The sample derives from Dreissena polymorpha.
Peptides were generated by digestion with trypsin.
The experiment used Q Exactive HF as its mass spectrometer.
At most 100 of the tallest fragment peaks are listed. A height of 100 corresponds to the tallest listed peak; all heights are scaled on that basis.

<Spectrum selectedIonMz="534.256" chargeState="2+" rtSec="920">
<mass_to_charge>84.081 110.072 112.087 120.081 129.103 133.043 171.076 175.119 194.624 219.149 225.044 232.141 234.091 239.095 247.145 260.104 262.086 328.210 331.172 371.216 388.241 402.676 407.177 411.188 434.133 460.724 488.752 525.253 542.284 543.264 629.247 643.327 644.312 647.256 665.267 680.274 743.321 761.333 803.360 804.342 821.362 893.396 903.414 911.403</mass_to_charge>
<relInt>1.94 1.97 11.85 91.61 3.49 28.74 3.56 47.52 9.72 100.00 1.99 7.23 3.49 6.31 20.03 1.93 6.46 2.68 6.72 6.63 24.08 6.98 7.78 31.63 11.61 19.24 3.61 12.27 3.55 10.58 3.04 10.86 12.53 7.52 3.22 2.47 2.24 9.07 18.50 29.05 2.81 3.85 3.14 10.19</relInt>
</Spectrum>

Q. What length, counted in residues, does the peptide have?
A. Its length is 9 residues.

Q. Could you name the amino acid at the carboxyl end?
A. Residue: arginine (R).

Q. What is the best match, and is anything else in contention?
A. FVC(+57.02)TGDGRR
Est. probability: 0.98

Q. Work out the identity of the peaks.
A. 219.149 a2 | 120.081 immonium F | 175.119 y1 | 411.188 y7²⁺ | 804.342 y7-NH3 | 133.043 immonium C(cam) | 388.241 y3 | 247.145 b2 | 460.724 y8²⁺ | 803.360 y7-H2O | 644.312 y6-NH3 | 525.253 p-H2O²⁺ | 112.087 immonium R-NH3 | 434.133 int. C(+57.02)TGD | 643.327 y6-H2O | 543.264 y5-NH3 | 407.177 b3 | 402.676 y7-NH3²⁺ | 331.172 y6²⁺ | 371.216 y3-NH3 | 262.086 int. C(+57.02)T | 893.396 b8 | 542.284 y5-H2O | 234.091 int. C(+57.02)T-CO | 903.414 y8-NH3 | 821.362 y7 | 680.274 b6

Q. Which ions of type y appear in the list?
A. y1, y3, y6, y7 and y8.

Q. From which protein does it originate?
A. Uncharacterized protein (DPMN_031324, A0A9D4RH80), residues 1664 to 1672.